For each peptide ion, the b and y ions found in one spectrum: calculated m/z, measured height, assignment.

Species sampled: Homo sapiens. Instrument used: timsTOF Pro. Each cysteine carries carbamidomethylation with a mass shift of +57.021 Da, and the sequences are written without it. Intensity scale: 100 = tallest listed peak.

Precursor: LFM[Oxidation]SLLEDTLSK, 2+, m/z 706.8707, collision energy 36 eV
234.145 11 y2
261.160 22 b2
347.229 8 y3
408.195 21 b3
448.277 25 y4
495.227 36 b4
563.304 35 y5
608.311 21 b5
692.346 69 y6
721.395 6 b6
805.430 100 y7
850.438 7 b7
918.514 45 y8
965.465 9 b8
1005.546 96 y9
1066.513 8 b9
1152.582 22 y10
1299.650 7 y11

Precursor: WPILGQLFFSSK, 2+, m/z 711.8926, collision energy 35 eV
234.145 19 y2
284.139 64 b2
321.177 66 y3
397.223 48 b3
468.245 66 y4
615.314 69 y5
728.398 32 y6
808.472 74 b7
856.456 19 y7
913.478 100 y8
955.540 40 b8
1026.562 23 y9
1102.608 45 b9
1139.646 20 y10
1236.699 40 y11

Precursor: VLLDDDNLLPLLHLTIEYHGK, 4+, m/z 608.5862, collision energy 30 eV
341.193 46 y3
373.695 14 y6^2
441.271 24 b4
504.257 34 y4
549.291 23 y9^2
556.298 11 b5
605.833 36 y10^2
633.299 34 y5
662.375 27 y11^2
671.325 19 b6
710.901 100 y12^2
746.383 33 y6
767.443 30 y13^2
785.368 43 b7
847.431 31 y7
898.452 21 b8
960.515 19 y8
996.033 21 y17^2
1053.547 43 y18^2
1097.574 7 y9
1210.658 13 y10
1323.742 35 y11

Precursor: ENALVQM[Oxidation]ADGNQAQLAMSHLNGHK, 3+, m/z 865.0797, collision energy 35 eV
315.130 74 b3
341.193 33 y3
428.214 66 b4
527.282 93 b5
554.290 85 y10^2
568.320 33 y5
653.838 100 y12^2
655.341 66 b6
705.379 30 y6
717.867 64 y13^2
792.411 52 y7
802.376 20 b7
803.399 83 y15^2
860.913 46 y16^2
873.413 35 b8
896.431 38 y17^2
923.452 50 y8
969.949 82 y18^2
994.489 41 y9
1033.978 69 y19^2
1045.462 21 b10
1083.513 32 y20^2
1107.573 45 y10
1140.055 36 y21^2
1155.534 74 b22^2
1175.573 40 y22^2
1235.631 43 y11

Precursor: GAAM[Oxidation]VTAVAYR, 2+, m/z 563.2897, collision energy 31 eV
338.182 14 y2
347.138 12 b4
409.219 16 y3
446.207 4 b5
508.288 18 y4
547.254 12 b6
579.325 49 y5
618.292 14 b7
680.373 100 y6
717.360 6 b8
779.441 54 y7
926.476 13 y8
997.514 3 y9

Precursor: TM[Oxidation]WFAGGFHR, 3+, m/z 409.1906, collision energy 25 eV
249.090 56 b2
312.178 47 y2
396.201 32 y7^2
435.170 30 b3
459.246 16 y3
516.268 42 y4
573.289 63 y5
582.238 35 b4
644.326 100 y6
791.395 47 y7

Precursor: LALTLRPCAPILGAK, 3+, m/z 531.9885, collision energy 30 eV
218.150 100 y2
275.171 51 y3
388.255 37 y4
501.340 34 y5
598.353 25 y11^2
598.392 26 y6
648.876 22 y12^2
669.429 22 y7
705.419 36 y13^2
740.937 89 y14^2
926.513 12 y9
1082.614 11 y10
1093.619 11 b10
1206.703 5 b11
1296.746 13 y12

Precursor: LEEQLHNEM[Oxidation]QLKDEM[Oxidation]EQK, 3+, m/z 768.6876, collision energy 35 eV
243.134 71 b2
372.177 47 b3
404.214 49 y3
500.235 58 b4
551.249 75 y4
570.753 84 b9^2
613.319 58 b5
634.782 56 b10^2
656.300 44 y10^2
720.821 71 y11^2
750.378 30 b6
777.842 19 y12^2
795.319 58 y6
812.885 37 b13^2
846.372 18 y13^2
877.407 21 b14^2
902.914 41 y14^2
923.414 37 y7
966.943 100 y15^2
993.464 54 b8
1031.464 8 y16^2
1079.475 53 b17^2
1095.986 8 y17^2
1140.499 17 b9
1268.558 62 b10
1381.642 26 b11

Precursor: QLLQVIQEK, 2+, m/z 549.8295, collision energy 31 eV
242.150 33 b2
276.155 34 y2
355.234 23 b3
404.214 37 y3
483.293 36 b4
517.298 45 y4
582.361 6 b5
616.366 100 y5
744.425 44 y6
823.504 22 b7
857.509 20 y7
970.593 13 y8

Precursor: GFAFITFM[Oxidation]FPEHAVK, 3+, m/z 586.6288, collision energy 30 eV
205.097 49 b2
246.181 20 y2
276.134 35 b3
317.218 50 y3
454.277 100 y4
487.742 25 y8^2
536.287 35 b5
561.276 46 y9^2
583.320 29 y5
611.800 36 y10^2
637.334 19 b6
668.342 20 y11^2
680.373 41 y6
777.395 19 y13^2
827.441 27 y7
974.476 20 y8
1121.545 15 y9
1222.593 27 y10